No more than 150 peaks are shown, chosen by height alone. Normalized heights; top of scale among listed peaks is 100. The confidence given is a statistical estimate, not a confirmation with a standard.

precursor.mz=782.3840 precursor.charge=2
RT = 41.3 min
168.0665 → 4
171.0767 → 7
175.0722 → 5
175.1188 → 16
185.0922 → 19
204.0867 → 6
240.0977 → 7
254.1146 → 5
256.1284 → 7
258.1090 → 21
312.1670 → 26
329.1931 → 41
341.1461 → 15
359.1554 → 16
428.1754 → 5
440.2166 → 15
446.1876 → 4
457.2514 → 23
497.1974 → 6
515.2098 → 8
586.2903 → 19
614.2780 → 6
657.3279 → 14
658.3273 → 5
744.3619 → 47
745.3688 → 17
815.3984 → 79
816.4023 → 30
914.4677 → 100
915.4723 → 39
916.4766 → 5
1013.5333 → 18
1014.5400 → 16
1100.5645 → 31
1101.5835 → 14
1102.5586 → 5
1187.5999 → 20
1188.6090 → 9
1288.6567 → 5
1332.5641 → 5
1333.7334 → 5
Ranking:
1. SSTTSSVVASAEQPGR (99%)
Modifications: none
Monoisotopic mass: 1562.7536 Da
Precursor mass error: -0.1 ppm
Bond coverage: 13 of 15
Neutral mass: 1562.753 Da
Order not fixed by the main ion series: P14-G15
Interpreted peaks:
b2 175.0722
y1 175.1188
b3-18 258.1090
y3-17 312.1670
y3 329.1931
b4-18 359.1554
b5-18 446.1876
y4 457.2514
y5 586.2903
y6 657.3279
y6 iso1 658.3273
y7 744.3619
y7 iso1 745.3688
y8 815.3984
y8 iso1 816.4023
y9 914.4677
y9 iso1 915.4723
y9 iso2 916.4766
y10 1013.5333
y10 iso1 1014.5400
y11 1100.5645
y12 1187.5999
y12 iso1 1188.6090
y13 1288.6567

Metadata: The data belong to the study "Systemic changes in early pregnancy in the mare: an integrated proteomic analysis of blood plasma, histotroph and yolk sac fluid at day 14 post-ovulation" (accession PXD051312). Source species: Equus caballus. Digest: trypsin. Note that fragmentation was by HCD.